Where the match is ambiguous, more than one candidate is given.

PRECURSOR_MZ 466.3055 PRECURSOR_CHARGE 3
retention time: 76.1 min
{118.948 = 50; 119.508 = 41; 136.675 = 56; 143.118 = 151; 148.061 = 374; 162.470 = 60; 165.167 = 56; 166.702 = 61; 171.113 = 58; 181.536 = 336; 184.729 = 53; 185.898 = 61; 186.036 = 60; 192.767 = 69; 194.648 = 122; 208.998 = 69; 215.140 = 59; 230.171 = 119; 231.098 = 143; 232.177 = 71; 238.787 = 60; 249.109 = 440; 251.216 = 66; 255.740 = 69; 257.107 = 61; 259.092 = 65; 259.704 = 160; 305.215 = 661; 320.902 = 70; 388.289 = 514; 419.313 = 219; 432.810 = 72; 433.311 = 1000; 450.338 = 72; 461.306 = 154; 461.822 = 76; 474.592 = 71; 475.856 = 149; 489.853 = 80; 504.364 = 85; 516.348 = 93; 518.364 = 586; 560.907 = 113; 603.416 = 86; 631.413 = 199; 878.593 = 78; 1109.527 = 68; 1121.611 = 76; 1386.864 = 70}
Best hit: [TMTpro]-KK[TMTpro]LGLTE, 0.70
Peak labels: b1 = 433.311, whole tag = 305.215, b4++ = 518.364, y2 = 249.109, y1 = 148.061, y2-H2O = 231.098, internal K[TMTpro]LG = 603.416, b3++ = 489.853

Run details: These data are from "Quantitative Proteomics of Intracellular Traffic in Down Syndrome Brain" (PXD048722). The origin of the sample is Mus musculus. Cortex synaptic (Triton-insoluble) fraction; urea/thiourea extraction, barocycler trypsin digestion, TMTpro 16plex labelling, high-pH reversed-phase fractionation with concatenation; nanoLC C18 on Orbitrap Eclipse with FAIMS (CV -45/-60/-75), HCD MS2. Sample conditions: strain: Ts65Dn x B6C3F1 offspring; material: cerebral cortex synaptic fraction; extract: Triton-insoluble synaptic fraction. The enzyme used for digestion was trypsin.